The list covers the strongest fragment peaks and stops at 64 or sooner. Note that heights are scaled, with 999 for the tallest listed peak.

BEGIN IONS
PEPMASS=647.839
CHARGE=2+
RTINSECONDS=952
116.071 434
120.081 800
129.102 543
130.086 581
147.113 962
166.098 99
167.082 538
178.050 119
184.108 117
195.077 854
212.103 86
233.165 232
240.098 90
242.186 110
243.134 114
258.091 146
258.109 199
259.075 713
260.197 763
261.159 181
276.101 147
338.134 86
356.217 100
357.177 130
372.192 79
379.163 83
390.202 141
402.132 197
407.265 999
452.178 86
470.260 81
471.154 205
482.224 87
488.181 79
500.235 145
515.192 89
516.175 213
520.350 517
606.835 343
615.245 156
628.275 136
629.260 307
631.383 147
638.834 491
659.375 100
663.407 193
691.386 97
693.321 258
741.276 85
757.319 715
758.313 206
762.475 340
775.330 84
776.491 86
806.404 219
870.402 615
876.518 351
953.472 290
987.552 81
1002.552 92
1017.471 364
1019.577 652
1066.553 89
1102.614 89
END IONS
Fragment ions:
147.113 → y1 +K
260.197 → y2 +L
407.265 → y3 +F
520.350 → y4 +L
762.475 → y6 +IE
876.518 → y7 +N
1019.577 → y8 +E[+14.0157]
276.101 → b2 +QM[+15.9949]
775.330 → b6
129.102 → y1-H2O
130.086 → y1-NH3
242.186 → y2-H2O
631.383 → y5-H2O
1002.552 → y8-NH3
1102.614 → y9-CH4SO
212.103 → b2-CH4SO
258.091 → b2-H2O
259.075 → b2-NH3
402.132 → b3-NH3
515.192 → b4-H2O
516.175 → b4-NH3
628.275 → b5-H2O
629.260 → b5-NH3
757.319 → b6-H2O
870.402 → b7-H2O
1017.471 → b8-H2O
638.834 → prec-H2O 2+
233.165 → LF-CO internal
240.098 → E[+14.0157]N-H2O internal
243.134 → IE internal
258.109 → E[+14.0157]N internal
261.159 → LF internal
356.217 → IEL internal
357.177 → NIE internal
372.192 → ELF-H2O internal
390.202 → ELF internal
470.260 → NIEL internal
500.235 → E[+14.0157]NIE internal
120.081 → imm(F)
Shortlist:
#1 QM[+15.9949]E[+14.0157]NIELFLK | very likely
PTMs: oxidation on M2 and methylation on E3; Cleavages seen: 7 of 9; Precursor neutral mass: 1293.663 Da; Order not fixed by the main ion series: Q1-M2, I5-E6

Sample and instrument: Lyophilized clam soft tissue; 2D gel spots excised, Coomassie stained, in-gel trypsin digested, C18 StageTip desalted; nanoLC (EASY-nLC 1000, C18) coupled to Q Exactive HF MS/MS. In-solution S-Trap digests run on Orbitrap Exploris 240. Proteins were proteolysed with trypsin. Source instrument: Orbitrap Exploris 240.